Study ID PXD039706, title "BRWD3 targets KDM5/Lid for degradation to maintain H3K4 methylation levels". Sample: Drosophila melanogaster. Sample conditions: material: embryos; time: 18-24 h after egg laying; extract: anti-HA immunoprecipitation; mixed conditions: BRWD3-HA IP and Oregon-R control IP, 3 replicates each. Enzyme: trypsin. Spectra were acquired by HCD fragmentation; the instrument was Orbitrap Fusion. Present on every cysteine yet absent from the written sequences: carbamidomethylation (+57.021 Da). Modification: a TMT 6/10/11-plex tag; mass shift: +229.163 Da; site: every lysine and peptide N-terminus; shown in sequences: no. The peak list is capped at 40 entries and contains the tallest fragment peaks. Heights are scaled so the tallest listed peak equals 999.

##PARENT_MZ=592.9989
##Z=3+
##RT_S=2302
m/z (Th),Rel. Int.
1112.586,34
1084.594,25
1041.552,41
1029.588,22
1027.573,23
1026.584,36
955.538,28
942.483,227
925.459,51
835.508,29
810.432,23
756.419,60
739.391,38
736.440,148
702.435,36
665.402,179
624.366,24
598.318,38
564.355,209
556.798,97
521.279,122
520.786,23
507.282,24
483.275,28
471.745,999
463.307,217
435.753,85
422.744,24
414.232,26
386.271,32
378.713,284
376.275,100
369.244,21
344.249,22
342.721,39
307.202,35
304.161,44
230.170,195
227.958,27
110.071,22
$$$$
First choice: RPSADADVATTSK
How sure: 99%
Modified residues: only the fixed ones | Chemical formula: C69[13C]8H131N19[15N]2O26 | Calculated mass: 1775.9783 Da | Backbone bonds with an ion: 9 of 12 | From protein: RNA polymerase II subunit A C-terminal domain phosphatase (Fcp1, Q8MQY2) | Protein positions: 533-545 | Measured neutral mass: 1775.975 Da | Order not shown by the fragments: P2-D5
Peak labels: 376.275 y_1, 463.307 y_2, 564.355 y_3, 665.402 y_4, 736.440 y_5, 835.508 y_6, 386.271 b_1, 756.419 b_5, 378.713 b_5++, 414.232 b_6++, 942.483 b_7, 471.745 b_7++, 1041.552 b_8, 521.279 b_8++, 1112.586 b_9, 556.798 b_9++, 624.366 b_4-NH3, 739.391 b_5-NH3, 810.432 b_6-NH3, 925.459 b_7-NH3, 598.318 b_10-H2O++, 1084.594 a_9, 230.170 whole tag